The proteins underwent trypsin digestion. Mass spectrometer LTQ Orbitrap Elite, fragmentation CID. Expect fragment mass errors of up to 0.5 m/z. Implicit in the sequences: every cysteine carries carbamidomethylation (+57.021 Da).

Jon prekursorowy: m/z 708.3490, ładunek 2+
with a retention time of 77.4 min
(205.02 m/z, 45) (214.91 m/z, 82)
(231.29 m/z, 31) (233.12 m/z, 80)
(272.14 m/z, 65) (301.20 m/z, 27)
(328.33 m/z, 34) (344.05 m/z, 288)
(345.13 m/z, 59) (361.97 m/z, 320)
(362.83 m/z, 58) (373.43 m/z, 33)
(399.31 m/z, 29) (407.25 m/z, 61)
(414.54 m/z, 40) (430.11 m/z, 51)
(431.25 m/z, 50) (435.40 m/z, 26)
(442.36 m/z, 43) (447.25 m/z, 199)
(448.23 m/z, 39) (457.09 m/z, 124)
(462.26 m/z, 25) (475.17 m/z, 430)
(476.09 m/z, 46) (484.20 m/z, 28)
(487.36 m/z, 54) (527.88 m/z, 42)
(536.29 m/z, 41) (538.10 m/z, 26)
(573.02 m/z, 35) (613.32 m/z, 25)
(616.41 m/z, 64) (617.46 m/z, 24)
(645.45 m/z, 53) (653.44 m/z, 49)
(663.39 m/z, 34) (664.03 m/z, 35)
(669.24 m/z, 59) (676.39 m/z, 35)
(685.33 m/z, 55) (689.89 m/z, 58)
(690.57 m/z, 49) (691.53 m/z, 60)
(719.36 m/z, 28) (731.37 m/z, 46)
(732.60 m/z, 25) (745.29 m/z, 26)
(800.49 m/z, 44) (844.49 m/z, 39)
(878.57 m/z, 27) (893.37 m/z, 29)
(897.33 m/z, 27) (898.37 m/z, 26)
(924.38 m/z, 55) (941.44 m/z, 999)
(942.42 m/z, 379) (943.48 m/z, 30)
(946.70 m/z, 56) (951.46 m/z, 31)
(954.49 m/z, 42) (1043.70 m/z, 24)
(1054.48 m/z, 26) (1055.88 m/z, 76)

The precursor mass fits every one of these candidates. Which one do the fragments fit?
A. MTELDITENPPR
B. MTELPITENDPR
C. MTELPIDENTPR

MTELPIDENTPR, candidate C. Matched b and y ions: 7 for A, 10 for B and 15 for C.

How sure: almost certain
Explained peaks:
941.44,y8
475.17,b4
942.42,y8 M+1
361.97,b3
344.05,b3-H2O
447.25,a4
457.09,b4-H2O
214.91,b2-H2O
233.12,b2
272.14,y2
616.41,y5
362.83,b3 M+1
685.33,b6
924.38,y8-NH3
487.36,y4
731.37,y6
476.09,b4 M+1
205.02,a2
800.49,b7
844.49,y7
1054.48,y9
617.46,y5 M+1